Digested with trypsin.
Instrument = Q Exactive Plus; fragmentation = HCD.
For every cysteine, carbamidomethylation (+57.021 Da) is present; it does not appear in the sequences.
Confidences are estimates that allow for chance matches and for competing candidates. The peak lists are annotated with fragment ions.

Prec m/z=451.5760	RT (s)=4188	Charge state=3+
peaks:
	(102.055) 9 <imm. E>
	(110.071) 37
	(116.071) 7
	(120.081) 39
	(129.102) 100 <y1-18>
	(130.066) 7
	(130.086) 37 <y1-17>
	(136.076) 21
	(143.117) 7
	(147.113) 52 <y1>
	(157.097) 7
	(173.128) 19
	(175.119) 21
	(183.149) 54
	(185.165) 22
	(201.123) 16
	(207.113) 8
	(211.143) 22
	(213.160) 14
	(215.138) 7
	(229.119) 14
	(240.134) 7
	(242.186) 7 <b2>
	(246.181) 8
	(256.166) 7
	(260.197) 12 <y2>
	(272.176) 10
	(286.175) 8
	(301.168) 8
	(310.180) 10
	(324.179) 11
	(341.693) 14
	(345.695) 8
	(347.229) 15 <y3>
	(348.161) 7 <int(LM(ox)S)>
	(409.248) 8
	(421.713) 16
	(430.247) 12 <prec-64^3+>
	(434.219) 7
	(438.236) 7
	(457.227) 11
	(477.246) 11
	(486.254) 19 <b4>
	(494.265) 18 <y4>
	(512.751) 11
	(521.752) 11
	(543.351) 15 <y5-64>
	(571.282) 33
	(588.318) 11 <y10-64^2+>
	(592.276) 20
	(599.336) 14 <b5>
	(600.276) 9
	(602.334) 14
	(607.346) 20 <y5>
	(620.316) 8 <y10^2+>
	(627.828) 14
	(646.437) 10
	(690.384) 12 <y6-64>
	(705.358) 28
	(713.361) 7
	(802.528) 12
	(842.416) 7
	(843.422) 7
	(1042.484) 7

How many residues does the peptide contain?
11 amino acid residues.

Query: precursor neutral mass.
Using (m/z − 1.00728) × 3, the mass is 1351.706 Da.

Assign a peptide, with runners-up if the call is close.
LKEDIM(ox)LM(ox)SLK 99%
Likely co-fragmented peptide: PLVEAHLDACVK/3 at m/z 451.24, with b2 211.14, y2 246.18, y4 477.25, y5 592.28, y6 705.36, y7 842.42